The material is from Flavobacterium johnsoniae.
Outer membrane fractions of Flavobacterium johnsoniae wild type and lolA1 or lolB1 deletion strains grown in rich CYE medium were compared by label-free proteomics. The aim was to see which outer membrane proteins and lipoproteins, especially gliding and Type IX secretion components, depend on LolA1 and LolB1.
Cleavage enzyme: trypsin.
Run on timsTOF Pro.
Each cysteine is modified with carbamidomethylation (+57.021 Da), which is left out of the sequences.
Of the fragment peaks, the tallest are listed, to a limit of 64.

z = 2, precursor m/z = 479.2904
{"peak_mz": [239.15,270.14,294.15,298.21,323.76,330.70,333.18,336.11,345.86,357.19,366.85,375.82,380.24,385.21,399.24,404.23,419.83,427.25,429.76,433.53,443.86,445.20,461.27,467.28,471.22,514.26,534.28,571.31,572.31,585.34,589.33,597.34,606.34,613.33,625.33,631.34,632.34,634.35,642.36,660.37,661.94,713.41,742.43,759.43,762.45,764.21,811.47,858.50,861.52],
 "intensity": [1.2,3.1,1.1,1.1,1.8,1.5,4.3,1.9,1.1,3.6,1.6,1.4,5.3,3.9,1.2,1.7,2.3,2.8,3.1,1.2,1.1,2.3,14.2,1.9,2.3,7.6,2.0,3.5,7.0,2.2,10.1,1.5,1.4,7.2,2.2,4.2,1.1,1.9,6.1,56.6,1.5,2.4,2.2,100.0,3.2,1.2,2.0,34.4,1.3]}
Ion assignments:
  333.18 y(3)+
  461.27 y(4)+
  589.33 y(5)+
  660.37 y(6)+
  759.43 y(7)+
  858.50 y(8)+
  429.76 y(8)++
  298.21 b(3)+
  811.47 b(8)+
  571.31 y(5)-H2O+
  572.31 y(5)-NH3+
  642.36 y(6)-H2O+
Best hit: VVVAQKGEK [99%]
Modified residues: none; Theoretical neutral mass: 956.5655 Da; Mass error: +0.8 ppm; Explained intensity: 73%; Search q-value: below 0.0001; Neutral mass: 956.566 Da